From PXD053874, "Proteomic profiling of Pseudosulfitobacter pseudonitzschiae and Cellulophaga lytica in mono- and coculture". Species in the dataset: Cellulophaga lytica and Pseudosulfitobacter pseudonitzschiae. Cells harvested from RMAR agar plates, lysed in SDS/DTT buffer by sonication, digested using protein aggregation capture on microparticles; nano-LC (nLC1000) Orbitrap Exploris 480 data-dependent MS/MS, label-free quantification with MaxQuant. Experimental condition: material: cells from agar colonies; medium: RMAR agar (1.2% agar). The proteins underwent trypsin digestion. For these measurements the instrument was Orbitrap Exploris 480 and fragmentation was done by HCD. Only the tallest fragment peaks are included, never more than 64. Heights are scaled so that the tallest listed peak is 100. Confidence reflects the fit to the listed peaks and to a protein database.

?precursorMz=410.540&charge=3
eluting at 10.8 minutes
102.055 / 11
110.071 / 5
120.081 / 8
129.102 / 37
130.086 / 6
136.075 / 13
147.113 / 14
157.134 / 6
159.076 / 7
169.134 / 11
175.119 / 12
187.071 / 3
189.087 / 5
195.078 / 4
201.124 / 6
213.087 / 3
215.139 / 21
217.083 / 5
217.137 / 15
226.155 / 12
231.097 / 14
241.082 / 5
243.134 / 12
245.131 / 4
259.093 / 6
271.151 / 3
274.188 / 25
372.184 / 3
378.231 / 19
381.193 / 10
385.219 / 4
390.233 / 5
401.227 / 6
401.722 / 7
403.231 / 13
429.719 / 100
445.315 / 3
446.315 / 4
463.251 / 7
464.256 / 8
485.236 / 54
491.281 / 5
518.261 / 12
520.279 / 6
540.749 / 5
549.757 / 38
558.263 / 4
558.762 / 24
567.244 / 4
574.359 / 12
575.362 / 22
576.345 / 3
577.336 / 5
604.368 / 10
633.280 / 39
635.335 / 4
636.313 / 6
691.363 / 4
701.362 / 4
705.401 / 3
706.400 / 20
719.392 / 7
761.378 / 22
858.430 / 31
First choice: IEEPKDDEVR 99%
Explained intensity: 58%
Bonds covered: 9 of 9
Protein: L-threonine 3-dehydrogenase (Celly_0408, F0RIB7)
Residues: 19-28
Protein's organism: Cellulophaga lytica
Measured neutral mass: 1228.598 Da
Order not fixed by the main ion series: none
Matched peaks:
y(1) 175.119
y(2) 274.188
y(3) 403.231
y(4) 518.261
y(5) 633.280
y(6) 761.378
y(6)²⁺ 381.193
y(7) 858.430
y(7)²⁺ 429.719
y(9)²⁺ 558.762
b(2) 243.134
y(3)-H2O 385.219
y(8)-H2O²⁺ 485.236
y(9)-H2O²⁺ 549.757
a(2) 215.139
internal-PK 226.155
internal-EE-CO 231.097
internal-EE-H2O 241.082
internal-EE 259.093
E immonium 102.055